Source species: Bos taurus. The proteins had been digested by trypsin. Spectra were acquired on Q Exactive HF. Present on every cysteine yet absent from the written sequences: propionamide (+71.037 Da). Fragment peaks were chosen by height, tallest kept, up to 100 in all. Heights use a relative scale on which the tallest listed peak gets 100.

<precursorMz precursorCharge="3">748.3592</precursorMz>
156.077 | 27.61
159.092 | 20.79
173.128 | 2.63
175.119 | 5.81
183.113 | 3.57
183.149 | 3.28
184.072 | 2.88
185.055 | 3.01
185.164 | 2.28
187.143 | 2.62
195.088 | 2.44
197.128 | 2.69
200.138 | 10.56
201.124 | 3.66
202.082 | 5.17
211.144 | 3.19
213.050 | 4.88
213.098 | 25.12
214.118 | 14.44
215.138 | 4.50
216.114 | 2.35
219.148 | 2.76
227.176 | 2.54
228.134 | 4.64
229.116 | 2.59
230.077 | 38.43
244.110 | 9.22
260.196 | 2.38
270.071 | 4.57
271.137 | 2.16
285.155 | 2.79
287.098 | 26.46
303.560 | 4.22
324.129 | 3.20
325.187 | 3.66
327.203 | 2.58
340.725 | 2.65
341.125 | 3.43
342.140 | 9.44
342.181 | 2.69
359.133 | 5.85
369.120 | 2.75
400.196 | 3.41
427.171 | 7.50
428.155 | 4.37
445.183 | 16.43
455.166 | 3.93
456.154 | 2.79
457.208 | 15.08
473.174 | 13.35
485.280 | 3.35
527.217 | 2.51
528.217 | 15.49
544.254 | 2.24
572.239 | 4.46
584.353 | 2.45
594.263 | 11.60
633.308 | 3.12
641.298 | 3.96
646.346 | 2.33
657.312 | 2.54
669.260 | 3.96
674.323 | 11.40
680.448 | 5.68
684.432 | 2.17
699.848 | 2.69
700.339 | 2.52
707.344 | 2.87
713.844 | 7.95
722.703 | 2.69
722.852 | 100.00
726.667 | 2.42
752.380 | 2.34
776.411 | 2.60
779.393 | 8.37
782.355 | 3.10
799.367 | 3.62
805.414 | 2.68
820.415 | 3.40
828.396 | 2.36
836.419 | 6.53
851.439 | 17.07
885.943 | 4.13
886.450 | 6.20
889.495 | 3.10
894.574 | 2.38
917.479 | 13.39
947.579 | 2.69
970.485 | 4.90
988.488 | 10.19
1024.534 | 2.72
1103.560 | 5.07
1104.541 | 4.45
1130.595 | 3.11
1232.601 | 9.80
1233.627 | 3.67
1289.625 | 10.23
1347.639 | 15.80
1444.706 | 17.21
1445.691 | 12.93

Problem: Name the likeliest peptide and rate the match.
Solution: NDGWVNLPPFDHPLIWEGH
Match confidence: 99%

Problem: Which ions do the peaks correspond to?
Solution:
y12(2+)	722.852
b2	230.077
y1	156.077
b3	287.098
y2	213.098
W immonium	159.092
y12	1444.706
y7	851.439
a4	445.183
y11	1347.639
y4	528.217
PPFD internal	457.208
VN internal	214.118
b4	473.174
PPFDH internal	594.263
y11(2+)	674.323
NL-CO internal	200.138
y8	988.488
y10-H2O	1232.601
y3	342.140
y13(2+)	779.393
y12-H2O(2+)	713.844
y14(2+)	836.419
y15(2+) iso1	886.450
DGW internal	359.133
a2	202.082
y8-H2O	970.485
b2-NH3	213.050
NL internal	228.134
b3-NH3	270.071
b5	572.239
y15(2+)	885.943
y5	641.298
b6-NH3	669.260
b4-H2O	455.166
NLP internal	325.187
b7	799.367
WVN internal	400.196
LP-CO internal	183.149
y3-H2O	324.129
LP internal	211.144
b7-NH3	782.355
PFDHPL internal	707.344
b4-NH3	456.154
PPF internal	342.181
VNL internal	327.203
LI internal	227.176
y2-H2O	195.088

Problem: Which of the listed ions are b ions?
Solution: b2, b3, b4, b5 and b7.

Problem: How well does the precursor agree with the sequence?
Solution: Theoretical m/z = 748.3605, thus error = -1.7 ppm.

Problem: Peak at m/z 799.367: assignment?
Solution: m/z 799.367, ion b7, the first 7 residues (NDGWVNL), charge 1+.